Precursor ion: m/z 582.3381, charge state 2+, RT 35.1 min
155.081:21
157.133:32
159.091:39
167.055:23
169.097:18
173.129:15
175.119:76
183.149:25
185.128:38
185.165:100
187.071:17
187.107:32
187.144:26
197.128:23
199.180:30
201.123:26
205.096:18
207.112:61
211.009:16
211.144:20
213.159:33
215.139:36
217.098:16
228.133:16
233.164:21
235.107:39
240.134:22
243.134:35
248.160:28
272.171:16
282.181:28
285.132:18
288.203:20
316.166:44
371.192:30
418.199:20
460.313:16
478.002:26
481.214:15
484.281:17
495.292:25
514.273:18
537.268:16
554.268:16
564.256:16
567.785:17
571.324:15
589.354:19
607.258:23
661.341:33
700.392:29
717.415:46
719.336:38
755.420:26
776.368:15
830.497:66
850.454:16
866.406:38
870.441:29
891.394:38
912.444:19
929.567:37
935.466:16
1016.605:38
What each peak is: 248.16 = y2 +TK, 460.31 = y4 +LV, 589.35 = y5 +E, 717.42 = y6 +Q, 830.50 = y7 +I, 929.57 = y8 +V, 1016.61 = y9 +S, 235.11 = b2 +FS, 700.39 = y6-NH3, 217.10 = b2-H2O, 316.17 = b3-H2O, 207.11 = a2, 371.19 = IQE internal
Match: FSVIQELVTK
Reliability: 99%
Next best: none close
Calculated monoisotopic mass: 1162.6598 Da | Precursor error: +1.6 ppm | Share of listed intensity explained: 26% | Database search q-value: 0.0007 | Observed mass: 1162.662 Da | Order taken from the database: L7-V8, T9-K10

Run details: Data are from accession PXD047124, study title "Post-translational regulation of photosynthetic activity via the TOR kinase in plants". Taxon: Nicotiana benthamiana. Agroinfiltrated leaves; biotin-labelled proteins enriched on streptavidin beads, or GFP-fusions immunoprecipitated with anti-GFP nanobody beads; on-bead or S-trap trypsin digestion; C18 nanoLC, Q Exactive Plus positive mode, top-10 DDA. Recorded for this sample: material: leaf; treatment: biotin labelling; time: 2 h; extract: streptavidin enrichment of biotinylated proteins. Proteins were subjected to digestion with trypsin. The fragments were produced by HCD.